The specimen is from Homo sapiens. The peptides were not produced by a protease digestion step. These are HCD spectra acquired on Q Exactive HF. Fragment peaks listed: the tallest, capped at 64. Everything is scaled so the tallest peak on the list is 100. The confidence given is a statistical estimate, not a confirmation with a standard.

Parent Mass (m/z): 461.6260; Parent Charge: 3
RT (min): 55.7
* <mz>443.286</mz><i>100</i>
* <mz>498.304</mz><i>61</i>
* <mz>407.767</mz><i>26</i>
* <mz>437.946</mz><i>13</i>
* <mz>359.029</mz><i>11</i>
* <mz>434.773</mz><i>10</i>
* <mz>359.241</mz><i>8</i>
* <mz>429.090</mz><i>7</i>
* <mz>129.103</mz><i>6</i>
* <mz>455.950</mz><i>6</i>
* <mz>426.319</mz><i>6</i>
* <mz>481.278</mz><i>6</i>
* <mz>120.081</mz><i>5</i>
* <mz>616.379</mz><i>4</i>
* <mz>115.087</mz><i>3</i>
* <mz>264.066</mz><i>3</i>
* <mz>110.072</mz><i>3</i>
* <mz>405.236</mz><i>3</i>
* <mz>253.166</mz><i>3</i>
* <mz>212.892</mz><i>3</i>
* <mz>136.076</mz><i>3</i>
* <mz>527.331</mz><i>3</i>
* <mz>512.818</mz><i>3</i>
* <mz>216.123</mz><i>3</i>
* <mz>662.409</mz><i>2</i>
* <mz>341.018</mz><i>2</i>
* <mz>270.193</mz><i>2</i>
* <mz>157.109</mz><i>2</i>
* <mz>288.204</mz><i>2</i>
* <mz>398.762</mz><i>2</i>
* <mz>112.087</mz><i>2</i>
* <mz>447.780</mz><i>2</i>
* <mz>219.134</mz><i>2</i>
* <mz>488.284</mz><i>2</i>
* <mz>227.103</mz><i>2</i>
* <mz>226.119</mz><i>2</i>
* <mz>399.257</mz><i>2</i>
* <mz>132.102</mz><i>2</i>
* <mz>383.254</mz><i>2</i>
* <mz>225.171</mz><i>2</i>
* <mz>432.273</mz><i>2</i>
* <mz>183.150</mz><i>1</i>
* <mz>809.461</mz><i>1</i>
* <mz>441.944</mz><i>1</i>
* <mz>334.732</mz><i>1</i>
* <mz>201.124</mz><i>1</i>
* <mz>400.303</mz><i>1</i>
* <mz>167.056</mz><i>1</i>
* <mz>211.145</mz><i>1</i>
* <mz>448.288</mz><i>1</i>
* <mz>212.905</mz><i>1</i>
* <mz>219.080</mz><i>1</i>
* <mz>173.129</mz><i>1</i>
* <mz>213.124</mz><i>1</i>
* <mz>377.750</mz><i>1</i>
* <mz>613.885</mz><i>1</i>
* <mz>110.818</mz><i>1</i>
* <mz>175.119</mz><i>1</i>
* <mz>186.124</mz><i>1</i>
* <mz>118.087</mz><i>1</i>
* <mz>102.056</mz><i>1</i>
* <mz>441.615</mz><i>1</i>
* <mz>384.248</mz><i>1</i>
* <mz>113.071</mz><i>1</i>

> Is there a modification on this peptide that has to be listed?
No modification to report.

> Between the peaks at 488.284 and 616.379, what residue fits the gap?
Spacing 128.095 -> lysine (K), residue mass 128.095.

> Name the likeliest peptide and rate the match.
RLLDLRKEIRA (prob. 99%)

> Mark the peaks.
m/z 443.286: y7++
m/z 498.304: b4
m/z 434.773: y7-NH3++
m/z 359.241: y3
m/z 455.950: precursor-NH3+++
m/z 481.278: b4-NH3
m/z 616.379: y5
m/z 253.166: b2-NH3
m/z 527.331: internal LRKE
m/z 512.818: b8++
m/z 270.193: b2
m/z 112.087: imm(R-NH3)
m/z 488.284: y4
m/z 613.885: y10++
m/z 102.056: imm(E)
m/z 384.248: b6++

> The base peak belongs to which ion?
The peak at m/z 443.286 comes from y7++, that is, the last 7 residues (LRKEIRA), charge 2+.

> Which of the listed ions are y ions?
y3, y4, y5, y7 and y10.

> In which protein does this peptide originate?
Abnormal spindle-like microcephaly-associated protein (ASPM, Q8IZT6), residues 1259 to 1269.